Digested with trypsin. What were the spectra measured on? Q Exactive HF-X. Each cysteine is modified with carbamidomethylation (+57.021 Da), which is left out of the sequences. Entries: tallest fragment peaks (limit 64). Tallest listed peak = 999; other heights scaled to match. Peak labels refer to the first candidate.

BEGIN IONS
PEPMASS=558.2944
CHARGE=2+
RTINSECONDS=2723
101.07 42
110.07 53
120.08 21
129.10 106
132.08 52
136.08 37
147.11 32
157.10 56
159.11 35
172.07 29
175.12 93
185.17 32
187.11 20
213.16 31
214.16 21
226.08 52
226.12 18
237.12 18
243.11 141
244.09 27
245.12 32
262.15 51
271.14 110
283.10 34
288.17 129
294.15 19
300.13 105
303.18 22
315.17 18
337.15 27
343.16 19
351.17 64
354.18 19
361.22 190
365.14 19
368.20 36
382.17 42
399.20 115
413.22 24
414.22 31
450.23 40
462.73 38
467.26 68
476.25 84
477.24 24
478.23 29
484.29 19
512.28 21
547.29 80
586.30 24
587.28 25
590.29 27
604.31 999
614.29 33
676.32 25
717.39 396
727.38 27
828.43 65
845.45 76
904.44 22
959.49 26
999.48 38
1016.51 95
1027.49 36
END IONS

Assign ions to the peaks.
101.07 [imm Q], 129.10 [a2], 157.10 [b2], 159.11 [internal VS-CO], 172.07 [internal GN], 175.12 [y1], 187.11 [internal VS], 243.11 [internal NQ], 244.09 [internal GAD], 245.12 [y2-NH3], 262.15 [y2], 271.14 [b3], 294.15 [y6-NH3(2+)], 300.13 [internal GNQ], 343.16 [internal GADV], 361.22 [y3], 382.17 [b4-NH3], 399.20 [b4], 413.22 [internal GNQI], 414.22 [y8-H2O(2+)], 476.25 [y4], 484.29 [a5], 512.28 [b5], 547.29 [y5], 586.30 [y6-H2O], 587.28 [y6-NH3], 604.31 [y6], 717.39 [y7], 828.43 [y8-NH3], 845.45 [y8], 959.49 [y9], 999.48 [y10-NH3], 1016.51 [y10]

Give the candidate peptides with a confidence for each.
- VGNQIGADVSR (99%)

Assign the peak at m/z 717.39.
What appears at m/z 717.39 is y7, namely the last 7 residues (IGADVSR), charge 1+.

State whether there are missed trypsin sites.
The peptide contains none.

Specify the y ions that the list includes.
y1, y2, y3, y4, y5, y6, y7, y8, y9 and y10.

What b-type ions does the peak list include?
b2, b3, b4 and b5.